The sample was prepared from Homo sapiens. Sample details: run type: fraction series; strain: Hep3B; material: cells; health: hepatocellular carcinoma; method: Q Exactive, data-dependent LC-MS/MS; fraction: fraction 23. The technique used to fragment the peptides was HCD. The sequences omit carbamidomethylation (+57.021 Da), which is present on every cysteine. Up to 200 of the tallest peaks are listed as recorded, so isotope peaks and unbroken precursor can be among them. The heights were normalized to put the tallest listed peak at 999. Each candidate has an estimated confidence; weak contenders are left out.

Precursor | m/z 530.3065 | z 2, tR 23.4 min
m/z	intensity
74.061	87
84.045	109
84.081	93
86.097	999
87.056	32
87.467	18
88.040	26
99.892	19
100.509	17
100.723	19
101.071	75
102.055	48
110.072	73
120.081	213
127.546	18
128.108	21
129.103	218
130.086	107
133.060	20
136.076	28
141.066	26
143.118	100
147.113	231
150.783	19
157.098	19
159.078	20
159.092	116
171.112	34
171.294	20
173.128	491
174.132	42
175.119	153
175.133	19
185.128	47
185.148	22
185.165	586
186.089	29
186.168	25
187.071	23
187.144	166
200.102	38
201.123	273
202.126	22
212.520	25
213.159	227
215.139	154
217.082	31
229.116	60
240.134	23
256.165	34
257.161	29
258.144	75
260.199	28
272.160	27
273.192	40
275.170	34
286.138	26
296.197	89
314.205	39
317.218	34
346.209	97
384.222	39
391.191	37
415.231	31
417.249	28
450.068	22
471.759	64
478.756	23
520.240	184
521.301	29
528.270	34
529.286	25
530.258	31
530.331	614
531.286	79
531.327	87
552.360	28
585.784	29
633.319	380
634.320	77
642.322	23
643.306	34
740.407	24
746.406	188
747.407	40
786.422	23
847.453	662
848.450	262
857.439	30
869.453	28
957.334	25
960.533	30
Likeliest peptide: (+42.01)-AVTILEMIK (very low)
Measured neutral mass: 1058.598 Da
Fragment annotation:
  86.097 L/I immonium
  147.113 y1+
  129.103 y1-H2O+
  84.045 E-H2O immonium
  130.086 y1-NH3+
  84.081 K-NH3 immonium
  74.061 T immonium
  102.055 E immonium
  185.128 a2+
  521.301 p-H2O++
  260.199 y2+